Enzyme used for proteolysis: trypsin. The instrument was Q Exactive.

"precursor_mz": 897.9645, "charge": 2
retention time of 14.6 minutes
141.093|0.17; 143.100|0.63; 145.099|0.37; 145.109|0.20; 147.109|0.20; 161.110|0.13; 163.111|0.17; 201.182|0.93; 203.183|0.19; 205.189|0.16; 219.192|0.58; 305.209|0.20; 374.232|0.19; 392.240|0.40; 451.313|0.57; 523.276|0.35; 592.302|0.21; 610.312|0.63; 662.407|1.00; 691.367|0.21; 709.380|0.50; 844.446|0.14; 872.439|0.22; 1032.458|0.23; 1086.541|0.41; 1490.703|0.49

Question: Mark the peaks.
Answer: y1 +K(itraq8) = 451.313, y3 +PN = 662.407, y6 +YC(cam)T = 1086.541, b1 +(itraq8)-S = 392.240, b2 +M = 523.276, b3 +S = 610.312, b4 +V = 709.380, b5 +Y = 872.439, b6 +C(cam) = 1032.458, b3-18 = 592.302, b4-18 = 691.367, a5 = 844.446, tag ion = 305.209

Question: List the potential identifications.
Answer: (itraq8)-SMSVYC(cam)TPNK(itraq8), good

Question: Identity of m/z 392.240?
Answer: m/z 392.240 corresponds to b1, i.e. the first residue (S), charge 1+.

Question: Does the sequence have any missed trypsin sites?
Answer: No.

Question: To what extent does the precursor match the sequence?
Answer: -6.7 ppm, based on a calculated m/z of 897.9706.

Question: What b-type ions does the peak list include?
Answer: b1, b2, b3, b4, b5 and b6.